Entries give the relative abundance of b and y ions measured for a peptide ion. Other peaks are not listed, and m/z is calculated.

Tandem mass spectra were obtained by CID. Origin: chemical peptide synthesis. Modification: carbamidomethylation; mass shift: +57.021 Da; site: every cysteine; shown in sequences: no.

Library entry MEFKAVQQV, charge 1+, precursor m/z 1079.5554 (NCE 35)
408.159 (10.0%) <b3>, 473.272 (1.0%) <y4>
536.254 (12.0%) <b4>, 544.309 (4.0%) <y5>
607.291 (35.0%) <b5>, 672.404 (17.0%) <y6>
706.359 (100.0%) <b6>, 819.472 (51.0%) <y7>
834.418 (63.0%) <b7>, 948.515 (3.0%) <y8>
962.476 (70.0%) <b8>

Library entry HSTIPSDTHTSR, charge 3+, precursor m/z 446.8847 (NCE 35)
175.119 (3.0%) <y1>, 225.098 (13.0%) <b2>
250.632 (18.0%) <y4^2>, 262.151 (5.0%) <y2>
268.645 (2.0%) <b5^2>, 301.156 (100.0%) <y5^2>
312.161 (1.0%) <b6^2>, 326.146 (2.0%) <b3>
358.670 (5.0%) <y6^2>, 363.199 (31.0%) <y3>
402.186 (8.0%) <y7^2>, 420.198 (7.0%) <b8^2>
439.230 (20.0%) <b4>, 450.712 (19.0%) <y8^2>
488.728 (7.0%) <b9^2>, 500.258 (17.0%) <y4>
507.254 (8.0%) <y9^2>, 536.283 (2.0%) <b5>
539.252 (3.0%) <b10^2>, 557.778 (6.0%) <y10^2>
601.305 (35.0%) <y5>, 623.315 (2.0%) <b6>
716.332 (7.0%) <y6>, 738.342 (26.0%) <b7>
803.364 (6.0%) <y7>, 839.389 (4.0%) <b8>
900.417 (15.0%) <y8>

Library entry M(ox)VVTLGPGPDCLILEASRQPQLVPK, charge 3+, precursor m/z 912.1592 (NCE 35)
346.180 (4.0%) <b3>, 447.227 (2.0%) <b4>
483.298 (1.0%) <y8^2>, 560.311 (3.0%) <b5>
617.333 (5.0%) <b6>, 868.460 (1.0%) <b9>
876.495 (2.0%) <y15^2>, 982.535 (4.0%) <y17^2>
983.487 (1.0%) <b10>, 1011.046 (2.0%) <y18^2>
1059.572 (72.0%) <y19^2>, 1088.083 (100.0%) <y20^2>
1144.625 (18.0%) <y21^2>, 1195.149 (40.0%) <y22^2>
1196.622 (22.0%) <b22^2>, 1244.683 (15.0%) <y23^2>
1246.156 (11.0%) <b23^2>